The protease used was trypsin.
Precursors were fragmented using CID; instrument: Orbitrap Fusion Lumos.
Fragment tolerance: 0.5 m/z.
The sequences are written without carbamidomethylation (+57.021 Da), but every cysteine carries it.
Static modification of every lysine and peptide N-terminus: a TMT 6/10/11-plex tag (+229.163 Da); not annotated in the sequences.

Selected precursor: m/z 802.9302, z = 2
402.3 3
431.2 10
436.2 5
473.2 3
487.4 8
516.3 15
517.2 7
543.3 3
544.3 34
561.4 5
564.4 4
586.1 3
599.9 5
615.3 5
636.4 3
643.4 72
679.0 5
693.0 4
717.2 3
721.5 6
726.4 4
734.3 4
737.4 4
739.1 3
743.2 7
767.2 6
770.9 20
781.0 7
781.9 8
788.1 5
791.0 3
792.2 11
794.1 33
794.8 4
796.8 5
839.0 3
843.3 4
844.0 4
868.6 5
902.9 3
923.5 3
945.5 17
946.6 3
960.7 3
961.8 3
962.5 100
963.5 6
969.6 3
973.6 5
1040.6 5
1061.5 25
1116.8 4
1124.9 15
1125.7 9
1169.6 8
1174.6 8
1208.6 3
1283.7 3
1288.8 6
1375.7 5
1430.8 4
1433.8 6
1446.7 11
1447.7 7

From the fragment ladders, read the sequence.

For the precursor at m/z 802.9302 in charge state 2+, the neutral mass is 1603.846 Da.

y series from the C-terminal end, starting value H2O + H+ (19.018):
y? 436.2: +417.2 = an unread stretch
y? 636.4: +200.2 = a gap (could be A + E, or L/I + S, or T + V, in either order)
y? 737.4: +101.0 = T
y? 962.5: +225.1 = a gap (could be P + Q, in either order)
y? 1061.5: +99.0 = V
y? 1174.6: +113.1 = L/I
y? 1288.8: +114.2 = N
End of the y ladder to MH+: 316.1 = S with the terminal +229.16

From a start of one proton (1.007), the b ions read from the N-terminal end:
b2 431.2: +430.2 = a gap (could be N + S, after taking off the terminal +229.16, in either order)
b3 544.3: +113.1 = L/I
b4 643.4: +99.1 = V
b6 868.6: +225.2 = a gap (could be P + Q, in either order)
b7 969.6: +101.0 = T
b8 1040.6: +71.0 = A
b9 1169.6: +129.0 = E
b10 1283.7: +114.1 = N
b11 1430.8: +147.1 = F
How far from the last b ion to MH+ minus water? 156.0 = R

Combined: SNLV[gap 225.2]TAENFR. These steps give only the mass of each gap. Any L could be I.

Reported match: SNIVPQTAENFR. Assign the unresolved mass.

PQ weighs 225.111, for the gap of 225.2.
Its calculated mass is 1603.852 Da, and the precursor gives 1603.846.

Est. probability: 99%
Fragment assignments: {"b2": 431.2, "y3": 436.2, "a3": 516.3, "b3": 544.3, "a4": 615.3, "y5": 636.4, "b4": 643.4, "y6": 737.4, "parent-H2O²⁺": 794.1, "b6": 868.6, "y8-NH3": 945.5, "y8-NH3+i": 946.6, "y8": 962.5, "y8+i": 963.5, "b7": 969.6, "b8": 1040.6, "y9": 1061.5, "b9": 1169.6, "y10": 1174.6, "b10": 1283.7, "y11": 1288.8, "b11": 1430.8}